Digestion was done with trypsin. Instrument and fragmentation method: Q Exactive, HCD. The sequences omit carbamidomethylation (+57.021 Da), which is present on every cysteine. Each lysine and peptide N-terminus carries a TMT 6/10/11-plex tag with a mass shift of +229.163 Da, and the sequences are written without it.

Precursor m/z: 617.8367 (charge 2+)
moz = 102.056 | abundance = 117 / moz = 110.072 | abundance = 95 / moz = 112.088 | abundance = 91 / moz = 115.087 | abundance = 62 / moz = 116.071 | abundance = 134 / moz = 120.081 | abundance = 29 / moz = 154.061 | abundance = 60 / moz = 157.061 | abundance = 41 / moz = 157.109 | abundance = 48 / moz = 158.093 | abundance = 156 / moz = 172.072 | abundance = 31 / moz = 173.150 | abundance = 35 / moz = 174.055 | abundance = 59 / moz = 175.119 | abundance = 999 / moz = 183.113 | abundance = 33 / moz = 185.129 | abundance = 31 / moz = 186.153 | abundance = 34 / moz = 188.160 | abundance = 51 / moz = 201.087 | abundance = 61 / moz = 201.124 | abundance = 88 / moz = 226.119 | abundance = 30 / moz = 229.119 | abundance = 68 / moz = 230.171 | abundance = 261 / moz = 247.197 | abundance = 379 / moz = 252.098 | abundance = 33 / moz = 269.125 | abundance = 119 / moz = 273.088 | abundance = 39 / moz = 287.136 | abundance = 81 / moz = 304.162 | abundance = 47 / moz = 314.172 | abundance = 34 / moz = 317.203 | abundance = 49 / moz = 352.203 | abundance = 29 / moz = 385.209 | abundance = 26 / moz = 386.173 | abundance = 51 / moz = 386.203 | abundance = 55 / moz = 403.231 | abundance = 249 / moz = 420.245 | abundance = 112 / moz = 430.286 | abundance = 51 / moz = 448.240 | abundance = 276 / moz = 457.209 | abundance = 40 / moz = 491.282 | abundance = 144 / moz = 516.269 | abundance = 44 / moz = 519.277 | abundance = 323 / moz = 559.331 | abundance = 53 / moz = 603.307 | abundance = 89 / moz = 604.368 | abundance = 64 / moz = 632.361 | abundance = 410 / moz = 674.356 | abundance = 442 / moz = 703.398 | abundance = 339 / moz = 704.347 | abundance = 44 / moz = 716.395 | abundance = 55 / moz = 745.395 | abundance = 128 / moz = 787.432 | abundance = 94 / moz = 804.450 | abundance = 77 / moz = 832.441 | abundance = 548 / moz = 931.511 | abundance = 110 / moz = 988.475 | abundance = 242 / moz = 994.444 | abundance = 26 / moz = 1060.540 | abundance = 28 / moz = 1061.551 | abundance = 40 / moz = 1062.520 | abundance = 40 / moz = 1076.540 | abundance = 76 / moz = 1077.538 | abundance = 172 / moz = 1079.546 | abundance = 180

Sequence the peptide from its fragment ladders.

A precursor at m/z 617.8367 with charge 2+ means a neutral mass of 1233.659 Da.

y fragments, read from the C-terminus, starting with one water and one proton (19.018):
y1 175.119: +156.101 = R
y2 304.162: +129.043 = E
y3 403.231: +99.069 = V
y5 603.307: +200.076 = a mass that would fit A + E
y6 716.395: +113.088 = L/I
y7 787.432: +71.037 = A
Last y ion to MH+: 447.23 = a mass that would fit A + M(+15.99), or M + S, after taking off the terminal +229.16

b ladder, starting at 1.007 for a proton, read from the N-terminus:
b 448.240: +447.233 = a mass that would fit A + M(+15.99), or M + S, after taking off the terminal +229.16
b 519.277: +71.037 = A
b 632.361: +113.084 = L/I
b 703.398: +71.037 = A
b 832.441: +129.043 = E
b 931.511: +99.070 = V
MH+ less water exceeds the last b ion by 285.14, corresponding to a mass that would fit E + R, or V + W

Reading, N- to C-terminus: {447.233}ALAEVER (unresolved stretches are given as masses). L stands for leucine or isoleucine, which have the same mass.

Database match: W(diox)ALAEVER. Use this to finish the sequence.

(tmt)-W(diox) accounts for the 447.233 gap (calc. 447.232).
Whole peptide: calculated 1233.656 Da, measured 1233.659.

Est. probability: 90%
Peak labels:
m/z 175.12: y1
m/z 304.16: y2
m/z 403.23: y3
m/z 603.31: y5
m/z 716.40: y6
m/z 787.43: y7
m/z 448.24: b1
m/z 519.28: b2
m/z 632.36: b3
m/z 703.40: b4
m/z 832.44: b5
m/z 931.51: b6
m/z 157.11: y1-H2O
m/z 158.09: y1-NH3
m/z 287.14: y2-NH3
m/z 386.20: y3-NH3
m/z 420.25: a1
m/z 491.28: a2
m/z 604.37: a3
m/z 804.45: a5
m/z 185.13: internal AL
m/z 201.09: internal AE
m/z 201.12: internal EV-CO
m/z 229.12: internal EV
m/z 314.17: internal LAE
m/z 385.21: internal ALAE
m/z 102.06: Imm-E
m/z 112.09: Imm-R-NH3
m/z 230.17: tag ion